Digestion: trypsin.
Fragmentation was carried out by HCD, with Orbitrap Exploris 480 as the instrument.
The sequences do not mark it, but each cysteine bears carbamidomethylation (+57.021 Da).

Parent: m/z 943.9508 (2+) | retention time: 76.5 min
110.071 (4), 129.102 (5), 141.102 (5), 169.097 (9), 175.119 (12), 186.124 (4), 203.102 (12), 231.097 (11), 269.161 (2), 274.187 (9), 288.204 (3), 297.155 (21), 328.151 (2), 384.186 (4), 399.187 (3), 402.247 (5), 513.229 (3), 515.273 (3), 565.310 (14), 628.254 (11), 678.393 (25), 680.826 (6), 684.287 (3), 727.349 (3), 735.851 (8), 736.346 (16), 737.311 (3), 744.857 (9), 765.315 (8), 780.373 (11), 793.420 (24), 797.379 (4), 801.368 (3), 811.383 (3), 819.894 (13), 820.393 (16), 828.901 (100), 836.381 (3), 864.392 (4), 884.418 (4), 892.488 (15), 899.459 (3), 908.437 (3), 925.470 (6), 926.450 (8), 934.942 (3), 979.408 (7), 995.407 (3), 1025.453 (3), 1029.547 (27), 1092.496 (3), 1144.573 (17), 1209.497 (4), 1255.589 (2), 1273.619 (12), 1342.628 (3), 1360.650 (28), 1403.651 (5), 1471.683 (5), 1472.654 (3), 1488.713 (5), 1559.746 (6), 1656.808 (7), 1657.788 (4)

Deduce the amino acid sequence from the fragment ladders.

The neutral mass of the precursor (m/z 943.9508, 2+) is 1885.887 Da.

Reading the y ions from the C-terminus, with water plus a proton (19.018) as the start:
y1 175.119: +156.101 = R
y2 288.204: +113.085 = L/I
y3 402.247: +114.043 = N
y4 565.310: +163.063 = Y
y5 678.393: +113.083 = L/I
y6 793.420: +115.027 = D
y7 892.488: +99.068 = V
y8 1029.547: +137.059 = H
y9 1144.573: +115.026 = D
y10 1273.619: +129.046 = E
y11 1360.650: +87.031 = S
y12 1488.713: +128.063 = Q
y13 1559.746: +71.033 = A
y14 1656.808: +97.062 = P
From the last y ion to the whole peptide (MH+): 230.09 = a gap that may be E + T (this step gives no order)

b ladder, read from the N-terminal end, beginning with a proton (1.007):
b2 231.097: +230.090 = a gap that may be E + T, or M + V (this step gives no order)
b3 328.151: +97.054 = P
b4 399.187: +71.036 = A
b ion 995.407: +596.220 = unidentified residues
b ion 1209.497: +214.090 = a gap that may be D + V (this step gives no order)

Reading, N- to C-terminus: {230.090}PAQSEDHVDLYNLR (unresolved stretches are given as masses). Leu and Ile weigh the same, so both are written L.

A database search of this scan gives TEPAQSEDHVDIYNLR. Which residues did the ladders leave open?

230.090 Da is TE, whose residues add up to 230.090.
The whole peptide comes to 1885.881 Da, against 1885.887 measured.

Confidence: very strong
Identified fragments: 110.071 = imm H; 141.102 = int PA-CO; 169.097 = int PA; 175.119 = y1; 203.102 = a2; 231.097 = b2; 288.204 = y2; 297.155 = int PAQ; 328.151 = b3; 384.186 = int PAQS; 399.187 = b4; 402.247 = y3; 513.229 = int PAQSE; 515.273 = y8++; 565.310 = y4; 628.254 = int PAQSED; 678.393 = y5; 680.826 = y11++; 735.851 = y12-H2O++; 736.346 = y12-NH3++; 744.857 = y12++; 780.373 = y13++; 793.420 = y6; 819.894 = y14-H2O++; 820.393 = y14-NH3++; 828.901 = y14++; 884.418 = y15-H2O++; 892.488 = y7; 934.942 = p-H2O++; 995.407 = b9; 1029.547 = y8; 1144.573 = y9; 1209.497 = b11; 1273.619 = y10; 1342.628 = y11-H2O; 1360.650 = y11; 1471.683 = y12-NH3; 1488.713 = y12; 1559.746 = y13; 1656.808 = y14